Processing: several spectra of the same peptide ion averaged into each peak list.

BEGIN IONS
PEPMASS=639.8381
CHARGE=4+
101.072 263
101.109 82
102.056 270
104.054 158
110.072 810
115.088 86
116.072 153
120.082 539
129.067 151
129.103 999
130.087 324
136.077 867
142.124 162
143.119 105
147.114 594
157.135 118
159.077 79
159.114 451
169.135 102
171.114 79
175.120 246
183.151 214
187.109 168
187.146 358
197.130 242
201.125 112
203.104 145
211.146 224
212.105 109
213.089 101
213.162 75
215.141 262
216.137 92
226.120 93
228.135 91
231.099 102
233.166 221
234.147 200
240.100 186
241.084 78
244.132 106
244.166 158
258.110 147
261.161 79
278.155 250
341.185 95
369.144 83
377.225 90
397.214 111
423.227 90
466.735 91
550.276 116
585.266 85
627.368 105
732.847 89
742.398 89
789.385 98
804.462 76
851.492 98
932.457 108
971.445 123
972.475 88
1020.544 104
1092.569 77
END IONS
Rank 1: KPERSDLSADINEHLIVELYSK
Conf.: 60%
Alternative assignments: none in contention
Matched peaks:
* 101.109 = a1+
* 102.056 = Imm-E
* 110.072 = Imm-H
* 129.103 = y1-H2O+
* 130.087 = y1-NH3+
* 136.077 = Imm-Y
* 147.114 = y1+
* 216.137 = y2-H2O+
* 234.147 = y2+
* 397.214 = y3+
* 550.276 = b10++
* 585.266 = internal-PERSD
* 851.492 = y7+
* 1092.569 = y19-H2O++

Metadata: The specimen is from Escherichia coli. Ion dissociation was performed by HCD.